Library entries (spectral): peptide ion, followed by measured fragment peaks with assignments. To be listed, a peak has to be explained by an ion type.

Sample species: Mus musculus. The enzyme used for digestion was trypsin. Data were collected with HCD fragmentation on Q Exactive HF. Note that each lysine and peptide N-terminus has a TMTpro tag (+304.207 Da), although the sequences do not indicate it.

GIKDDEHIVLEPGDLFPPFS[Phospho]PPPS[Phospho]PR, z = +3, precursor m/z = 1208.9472
• [120.081,97] immonium F
• [155.082,53] internal PG
• [158.093,62] y1-NH3
• [175.119,163] y1
• [195.113,51] internal PP
• [270.109,86] internal PGD
• [272.172,318] y2
• [305.215,196] cleaved tag
• [362.237,62] b1
• [438.246,256] y4-H3PO4
• [511.829,119] b4++
• [569.342,304] b5++
• [632.353,759] y6-H3PO4
• [633.863,234] b6++
• [702.394,999] b7++
• [730.330,114] y6
• [758.936,353] b8++
• [808.470,302] b9++
• [865.011,73] b10++
• [929.532,85] b11++
• [1022.650,73] b4
• [1137.677,152] b5
• [1140.523,98] y10-H3PO4
• [1403.778,81] b7
Probability correct: 99%